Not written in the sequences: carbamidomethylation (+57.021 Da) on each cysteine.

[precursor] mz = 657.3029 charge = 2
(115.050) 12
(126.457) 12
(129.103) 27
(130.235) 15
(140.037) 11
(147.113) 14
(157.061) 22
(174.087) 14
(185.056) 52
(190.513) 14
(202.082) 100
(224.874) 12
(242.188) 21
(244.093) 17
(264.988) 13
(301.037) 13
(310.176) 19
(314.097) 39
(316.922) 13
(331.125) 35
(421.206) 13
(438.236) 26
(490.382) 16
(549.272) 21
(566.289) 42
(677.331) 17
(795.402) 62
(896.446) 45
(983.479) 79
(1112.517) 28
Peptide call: SNESTTQQQYK
How sure: 0.99
PTMs: none | Calculated monoisotopic mass: 1312.5895 Da | Mass error: +1.3 ppm | Matched intensity: 79% | Bonds covered: 8 of 10 | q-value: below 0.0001
Peak labels:
- 202.082: b2
- 983.479: y8
- 795.402: y6
- 185.056: b2-NH3
- 896.446: y7
- 566.289: y4
- 314.097: b3-NH3
- 331.125: b3
- 1112.517: y9
- 129.103: y1-H2O
- 438.236: y3
- 549.272: y4-NH3
- 310.176: y2
- 677.331: y5-NH3
- 244.093: internal NE
- 174.087: a2
- 147.113: y1
- 421.206: y3-NH3

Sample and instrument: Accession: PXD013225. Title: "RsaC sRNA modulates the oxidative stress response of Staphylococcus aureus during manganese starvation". organism=Staphylococcus aureus. Cleaved with trypsin.